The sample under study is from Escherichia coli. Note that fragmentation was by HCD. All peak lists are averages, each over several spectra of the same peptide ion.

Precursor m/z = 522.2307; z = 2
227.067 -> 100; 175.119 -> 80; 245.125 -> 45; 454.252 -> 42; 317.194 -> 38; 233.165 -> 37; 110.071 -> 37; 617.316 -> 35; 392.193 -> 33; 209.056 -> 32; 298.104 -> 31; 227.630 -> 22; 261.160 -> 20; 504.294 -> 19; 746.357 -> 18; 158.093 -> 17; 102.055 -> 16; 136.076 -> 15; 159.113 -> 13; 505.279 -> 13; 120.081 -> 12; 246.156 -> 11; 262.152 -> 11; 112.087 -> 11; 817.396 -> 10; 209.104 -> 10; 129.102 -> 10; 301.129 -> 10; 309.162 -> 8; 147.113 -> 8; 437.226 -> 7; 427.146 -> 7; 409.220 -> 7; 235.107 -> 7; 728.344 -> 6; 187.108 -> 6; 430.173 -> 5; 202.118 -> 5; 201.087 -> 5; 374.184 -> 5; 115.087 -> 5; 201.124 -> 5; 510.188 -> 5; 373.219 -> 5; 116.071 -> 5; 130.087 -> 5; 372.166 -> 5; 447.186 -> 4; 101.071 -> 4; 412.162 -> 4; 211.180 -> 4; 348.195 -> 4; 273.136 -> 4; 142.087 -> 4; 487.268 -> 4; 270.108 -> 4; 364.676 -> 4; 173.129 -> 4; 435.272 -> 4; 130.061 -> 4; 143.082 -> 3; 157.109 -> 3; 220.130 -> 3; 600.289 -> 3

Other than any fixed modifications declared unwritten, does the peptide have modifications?
Yes, it is modified: cyclisation to pyroglutamate on E1 and deamidation on N2.

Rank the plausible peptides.
E[Glu->pyro-Glu]N[Deamidated]AEYHAAR (secure)

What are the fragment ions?
b2 at 227.067; y1 at 175.119; y4 at 454.252; y3 at 317.194; imm. H at 110.071; y5 at 617.316; b2-H2O at 209.056; b3 at 298.104; y4++ at 227.630; y6 at 746.357; y1-NH3 at 158.093; imm. E at 102.055; imm. Y at 136.076; y2 at 246.156; imm. R-NH3 at 112.087; y7 at 817.396; internal HA at 209.104; internal YH at 301.129; y5++ at 309.162; y4-NH3 at 437.226; b4 at 427.146; y6-H2O at 728.344; internal EYH at 430.173; internal AE at 201.087; internal AA-CO at 115.087; internal YHA at 372.166; internal EYH-H2O at 412.162; internal YH-CO at 273.136; a3 at 270.108; y6-H2O++ at 364.676; internal AA at 143.082; y1-H2O at 157.109; y5-NH3 at 600.289

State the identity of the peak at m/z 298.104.
m/z 298.104 is assigned as b3, that is, the first 3 residues (ENA), charge 1+.

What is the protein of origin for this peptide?
Transcription elongation factor GreA (greA, P0A6W5), residues 44 to 52.